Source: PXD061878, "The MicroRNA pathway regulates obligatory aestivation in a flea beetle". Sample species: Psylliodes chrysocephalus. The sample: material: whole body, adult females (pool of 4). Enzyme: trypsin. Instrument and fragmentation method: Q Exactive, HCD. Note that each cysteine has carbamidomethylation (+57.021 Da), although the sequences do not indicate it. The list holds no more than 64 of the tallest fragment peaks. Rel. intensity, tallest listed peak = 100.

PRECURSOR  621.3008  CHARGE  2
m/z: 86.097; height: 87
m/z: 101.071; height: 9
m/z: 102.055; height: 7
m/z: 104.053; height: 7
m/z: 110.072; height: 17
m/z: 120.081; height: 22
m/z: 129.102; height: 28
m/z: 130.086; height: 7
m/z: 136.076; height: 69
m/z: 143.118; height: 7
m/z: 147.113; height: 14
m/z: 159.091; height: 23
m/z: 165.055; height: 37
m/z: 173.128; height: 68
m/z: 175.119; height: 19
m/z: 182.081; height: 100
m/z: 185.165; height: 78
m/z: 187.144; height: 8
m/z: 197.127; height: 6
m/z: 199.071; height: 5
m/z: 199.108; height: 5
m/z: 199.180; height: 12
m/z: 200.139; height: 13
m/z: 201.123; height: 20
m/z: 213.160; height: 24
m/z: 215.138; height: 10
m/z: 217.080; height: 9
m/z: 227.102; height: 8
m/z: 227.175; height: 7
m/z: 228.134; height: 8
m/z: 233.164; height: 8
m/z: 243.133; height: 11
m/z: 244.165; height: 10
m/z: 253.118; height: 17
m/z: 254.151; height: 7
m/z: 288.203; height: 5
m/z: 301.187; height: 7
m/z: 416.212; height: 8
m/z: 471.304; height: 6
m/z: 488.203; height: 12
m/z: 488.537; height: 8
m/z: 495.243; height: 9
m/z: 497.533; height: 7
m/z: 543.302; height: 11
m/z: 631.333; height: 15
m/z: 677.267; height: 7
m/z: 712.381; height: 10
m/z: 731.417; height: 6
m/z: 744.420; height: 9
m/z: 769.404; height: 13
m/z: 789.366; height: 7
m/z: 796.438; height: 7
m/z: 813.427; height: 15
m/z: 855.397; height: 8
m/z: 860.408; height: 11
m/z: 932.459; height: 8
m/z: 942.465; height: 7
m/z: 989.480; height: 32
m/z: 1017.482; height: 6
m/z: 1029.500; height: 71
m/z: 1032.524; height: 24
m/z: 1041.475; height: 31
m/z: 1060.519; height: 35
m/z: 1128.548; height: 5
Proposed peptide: SLWRPEYGAY
Certainty: firm, 99%
Formula: C59H80N14O16; Error: -0.5 ppm; Intensity explained: 48%; Cleavages seen: 7 of 9; Organism: Psylliodes chrysocephalus; Termini: one end was not made by the enzyme; Order not shown by the fragments: S1-L2, P5-E6
Peak annotations:
182.081: y1
253.118: y2
855.397: y7
1041.475: y8
201.123: b2
543.302: b4
769.404: b6
932.459: b7
989.480: b8
495.243: b8^2
1060.519: b9
173.128: a2
1032.524: a9
199.108: int PE-28
227.102: int PE
86.097: imm. L/I
102.055: imm. E
136.076: imm. Y
159.091: imm. W